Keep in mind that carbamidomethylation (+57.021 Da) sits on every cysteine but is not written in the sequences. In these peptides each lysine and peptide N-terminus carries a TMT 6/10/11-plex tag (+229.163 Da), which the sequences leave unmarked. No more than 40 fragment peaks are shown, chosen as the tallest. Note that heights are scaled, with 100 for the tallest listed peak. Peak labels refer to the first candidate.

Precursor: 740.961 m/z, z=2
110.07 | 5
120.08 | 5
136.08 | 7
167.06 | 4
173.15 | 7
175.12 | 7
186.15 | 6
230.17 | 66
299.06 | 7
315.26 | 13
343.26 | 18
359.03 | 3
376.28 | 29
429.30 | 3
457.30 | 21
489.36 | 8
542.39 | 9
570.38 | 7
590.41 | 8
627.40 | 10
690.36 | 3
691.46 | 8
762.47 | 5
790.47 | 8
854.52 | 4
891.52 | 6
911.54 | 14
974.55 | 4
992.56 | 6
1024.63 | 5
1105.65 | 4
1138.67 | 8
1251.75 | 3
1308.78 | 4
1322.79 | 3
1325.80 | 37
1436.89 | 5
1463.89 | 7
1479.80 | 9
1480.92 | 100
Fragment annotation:
mz,ion
376.28,y1
489.36,y2
590.41,y3
691.46,y4
854.52,y5
911.54,y6
1024.63,y7
1138.67,y8
343.26,b1
457.30,b2
570.38,b3
627.40,b4
790.47,b5
891.52,b6
992.56,b7
1105.65,b8
974.55,b7-H2O
315.26,a1
429.30,a2
542.39,a3
762.47,a5
1480.92,prec
136.08,Imm-Y
230.17,whole tag
Candidate: LNLGYTTIK
Assignment confidence: high
Not ruled out: none
Modifications: only the fixed ones | Formula: C63[13C]8H119N13[15N]2O18 | Theoretical neutral mass: 1479.9067 Da | Share of listed intensity explained: 76% | Bond coverage: 8 of 8 | Measured neutral mass: 1479.907 Da | Residues whose order the peaks leave open: none

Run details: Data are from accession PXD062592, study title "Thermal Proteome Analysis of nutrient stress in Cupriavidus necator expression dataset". Sampled organism(s): Cupriavidus necator H16. The sample: strain: H16; material: cells. The peptides result from digestion with trypsin. Note that the instrument was Q Exactive. The software merged each recognised isotope cluster into one peak at charge 1.